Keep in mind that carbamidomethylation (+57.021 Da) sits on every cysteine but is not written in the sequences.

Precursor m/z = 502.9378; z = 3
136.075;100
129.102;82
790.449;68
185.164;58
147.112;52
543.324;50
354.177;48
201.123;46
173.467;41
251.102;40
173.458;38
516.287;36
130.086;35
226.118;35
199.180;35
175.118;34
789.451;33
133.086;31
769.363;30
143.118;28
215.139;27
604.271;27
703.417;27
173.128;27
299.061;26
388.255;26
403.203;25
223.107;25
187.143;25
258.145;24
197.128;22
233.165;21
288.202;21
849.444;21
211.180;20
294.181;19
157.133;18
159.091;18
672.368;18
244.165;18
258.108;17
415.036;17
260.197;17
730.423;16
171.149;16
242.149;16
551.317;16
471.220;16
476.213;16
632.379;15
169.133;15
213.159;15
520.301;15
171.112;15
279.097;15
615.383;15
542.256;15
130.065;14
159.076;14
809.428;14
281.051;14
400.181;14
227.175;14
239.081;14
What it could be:
1. YSPQQISAMILQK: 0.50
2. YSPQQLSAMILQK: 0.50
Leucine and isoleucine cannot be told apart here.
Precursor neutral mass: 1505.792 Da
Peak assignments for the first candidate: 136.08 -> Y immonium, 129.10 -> y1-H2O, 790.45 -> y7, 147.11 -> y1, 354.18 -> PQQ internal, 251.10 -> b2, 130.09 -> y1-NH3, 604.27 -> b5, 703.42 -> y6, 388.26 -> y3, 403.20 -> ISAM internal, 223.11 -> a2, 258.15 -> y2-NH3, 672.37 -> y12++, 476.21 -> b4, 632.38 -> y5

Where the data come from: The proteins had been digested by trypsin. Instrument: Orbitrap Fusion (fragmentation by HCD).